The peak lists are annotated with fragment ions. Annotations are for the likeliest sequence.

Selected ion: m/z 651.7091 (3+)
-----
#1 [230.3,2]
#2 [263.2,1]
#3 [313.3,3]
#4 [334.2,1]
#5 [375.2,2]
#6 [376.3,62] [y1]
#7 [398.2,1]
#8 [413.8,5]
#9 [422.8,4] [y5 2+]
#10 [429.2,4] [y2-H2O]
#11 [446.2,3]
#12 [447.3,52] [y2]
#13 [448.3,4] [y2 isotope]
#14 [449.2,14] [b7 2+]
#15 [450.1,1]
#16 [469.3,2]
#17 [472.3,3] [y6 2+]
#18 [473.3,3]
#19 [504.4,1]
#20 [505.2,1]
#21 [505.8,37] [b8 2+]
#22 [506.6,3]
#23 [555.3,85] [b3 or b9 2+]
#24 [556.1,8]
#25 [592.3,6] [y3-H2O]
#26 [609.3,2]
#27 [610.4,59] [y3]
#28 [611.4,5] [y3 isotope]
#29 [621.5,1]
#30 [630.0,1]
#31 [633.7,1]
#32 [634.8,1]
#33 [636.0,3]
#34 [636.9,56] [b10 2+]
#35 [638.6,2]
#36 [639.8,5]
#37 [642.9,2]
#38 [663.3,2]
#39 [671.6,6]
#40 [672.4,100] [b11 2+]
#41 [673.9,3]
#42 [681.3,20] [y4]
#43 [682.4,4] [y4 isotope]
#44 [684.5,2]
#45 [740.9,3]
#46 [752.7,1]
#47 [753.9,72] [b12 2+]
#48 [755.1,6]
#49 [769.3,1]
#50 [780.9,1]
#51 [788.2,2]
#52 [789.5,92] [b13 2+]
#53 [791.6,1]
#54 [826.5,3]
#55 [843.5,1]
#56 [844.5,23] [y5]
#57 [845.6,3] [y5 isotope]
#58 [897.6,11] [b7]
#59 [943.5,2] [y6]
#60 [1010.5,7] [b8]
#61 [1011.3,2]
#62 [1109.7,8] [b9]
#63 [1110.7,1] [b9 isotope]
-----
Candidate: [TMT6plex]-DPIVDGALVYAYAK[TMT6plex] - 99%
Explained intensity: 89%; Bonds covered: 7 of 13; Precursor neutral mass: 1952.105 Da; Order taken from the database: D1-A7

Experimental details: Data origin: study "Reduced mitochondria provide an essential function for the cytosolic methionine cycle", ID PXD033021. Species of origin: Paratrimastix pyriformis. The sample: material: cells; tmt channels: differential centrifugation subcellular fractions (LOPIT). The peptides come from proteins digested with trypsin. Tandem mass spectra were obtained on Orbitrap Fusion by means of CID fragmentation. Fragment tolerance: 0.5 m/z.